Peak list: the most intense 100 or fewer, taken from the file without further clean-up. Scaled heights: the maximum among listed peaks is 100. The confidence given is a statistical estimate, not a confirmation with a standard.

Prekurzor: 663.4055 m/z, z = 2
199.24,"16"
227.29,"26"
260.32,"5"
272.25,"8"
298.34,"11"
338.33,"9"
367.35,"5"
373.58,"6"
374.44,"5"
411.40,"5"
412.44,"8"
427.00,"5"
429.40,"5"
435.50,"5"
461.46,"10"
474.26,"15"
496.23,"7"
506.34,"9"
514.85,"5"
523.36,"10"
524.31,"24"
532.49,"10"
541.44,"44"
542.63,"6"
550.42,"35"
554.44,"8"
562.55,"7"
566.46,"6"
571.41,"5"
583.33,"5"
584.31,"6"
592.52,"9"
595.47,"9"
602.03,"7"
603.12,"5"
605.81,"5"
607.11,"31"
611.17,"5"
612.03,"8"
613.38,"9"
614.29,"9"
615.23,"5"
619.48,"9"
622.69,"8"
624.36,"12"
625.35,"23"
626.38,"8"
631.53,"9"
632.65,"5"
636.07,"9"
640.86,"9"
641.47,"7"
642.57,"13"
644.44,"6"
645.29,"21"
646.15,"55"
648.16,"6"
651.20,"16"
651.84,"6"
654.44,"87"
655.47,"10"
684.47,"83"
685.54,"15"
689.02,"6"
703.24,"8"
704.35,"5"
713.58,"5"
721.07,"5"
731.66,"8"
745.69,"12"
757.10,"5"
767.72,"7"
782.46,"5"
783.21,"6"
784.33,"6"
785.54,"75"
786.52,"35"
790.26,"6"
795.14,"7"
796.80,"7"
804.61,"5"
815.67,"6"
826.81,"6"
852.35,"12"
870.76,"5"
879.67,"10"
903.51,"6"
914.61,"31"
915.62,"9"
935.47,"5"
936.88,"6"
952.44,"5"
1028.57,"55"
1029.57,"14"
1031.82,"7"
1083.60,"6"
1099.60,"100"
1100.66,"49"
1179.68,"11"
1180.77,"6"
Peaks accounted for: 260.32 y2, 474.26 y4, 684.47 y6, 785.54 y7, 914.61 y8, 1028.57 y9, 1099.60 y10, 550.42 y10(2+), 607.11 y11(2+), 227.29 b2, 298.34 b3, 412.44 b4, 541.44 b5, 642.57 b6, 852.35 b8, 1179.68 b11, 523.36 b5-18, 524.31 b5-17, 624.36 b6-18, 625.35 b6-17, 935.47 b9-18, 199.24 a2, 654.44 parent-18(2+), 542.63 b5 13C, 626.38 b6-17 13C, 685.54 y6 13C, 786.52 y7 13C, 915.62 y8 13C, 1029.57 y9 13C, 1100.66 y10 13C, 1180.77 b11 13C
Best candidate: LLANETPLTLLK
Confidence in the match: very strong, 99%
Calculated mass: 1324.7966 Da | Share of listed intensity explained: 62% | Neutral mass: 1324.796 Da

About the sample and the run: The study covers Bathymodiolus thermophilus and Bathymodiolus azoricus. Sample details: material: gill tissue. Enzyme: trypsin. Low-resolution MS/MS; allow 0.5 m/z on fragment masses.